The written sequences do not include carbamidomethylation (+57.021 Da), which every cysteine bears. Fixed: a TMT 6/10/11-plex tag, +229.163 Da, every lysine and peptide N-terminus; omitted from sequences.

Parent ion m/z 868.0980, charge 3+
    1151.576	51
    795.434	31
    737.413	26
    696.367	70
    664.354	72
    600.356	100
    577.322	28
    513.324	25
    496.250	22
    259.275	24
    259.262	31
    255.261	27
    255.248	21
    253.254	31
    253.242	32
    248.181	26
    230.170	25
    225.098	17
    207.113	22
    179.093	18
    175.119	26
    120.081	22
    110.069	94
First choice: M(ox)SLSHSFESSLNNQVSLTYGR
How sure: strong
Modified residues: oxidation on M1
Calculated monoisotopic mass: 2601.2696 Da
Precursor error: +1.0 ppm
Cleavages seen: 7 of 20
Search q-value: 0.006
Fragment ions:
    1151.576	51 y10
    795.434	31 y7
    737.413	26 b5-64
    696.367	70 y6
    664.354	72 b4
    600.356	100 b4-64
    577.322	28 b3
    513.324	25 b3-64
    496.250	22 y4
    259.275	24 unassigned
    259.262	31 unassigned
    255.261	27 unassigned
    255.248	21 unassigned
    253.254	31 unassigned
    253.242	32 unassigned
    248.181	26 unassigned
    230.170	25 whole tag
    225.098	17 SH internal
    207.113	22 unassigned
    179.093	18 unassigned
    175.119	26 y1
    120.081	22 Imm-F
    110.069	94 Imm-H

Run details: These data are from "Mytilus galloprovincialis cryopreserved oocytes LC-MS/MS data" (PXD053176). The origin of the sample is Mytilus galloprovincialis. Conditions of this sample: material: oocytes; multiplexed conditions: seawater control, DMSO 1.5 M, ethylene glycol 1.5 M, each cryoprotectant with flash freezing or monitored slow freezing; fraction: 8. The digestion used trypsin. Measurements were performed with LTQ Orbitrap Elite as the instrument.